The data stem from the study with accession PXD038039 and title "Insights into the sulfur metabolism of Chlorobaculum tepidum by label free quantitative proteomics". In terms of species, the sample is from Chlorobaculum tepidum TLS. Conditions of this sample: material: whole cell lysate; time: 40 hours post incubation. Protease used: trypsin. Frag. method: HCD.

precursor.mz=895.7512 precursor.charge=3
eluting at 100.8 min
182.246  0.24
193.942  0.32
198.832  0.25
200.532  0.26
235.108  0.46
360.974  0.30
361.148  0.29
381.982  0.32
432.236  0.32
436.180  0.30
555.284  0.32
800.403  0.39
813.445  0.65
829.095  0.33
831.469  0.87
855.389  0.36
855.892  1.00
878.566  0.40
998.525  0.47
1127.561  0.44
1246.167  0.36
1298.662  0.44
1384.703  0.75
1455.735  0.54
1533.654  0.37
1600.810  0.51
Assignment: SGFSGSGSFNGTGSASGIENAHLETSVK 90%
Mods: none; Elemental formula: C112H173N33O44; Monoisotopic mass: 2684.2314 Da; Precursor error: +0.1 ppm; Intensity explained: 37%; Cleavages seen: 7 of 27; Taxon: Chlorobaculum tepidum; Neutral mass: 2684.232 Da
Annotated peaks:
b4-18: 361.148
b5: 436.180
y10-18^2: 555.284
y16^2: 800.403
y7: 813.445
y9: 998.525
y10: 1127.561
y13: 1384.703
y14: 1455.735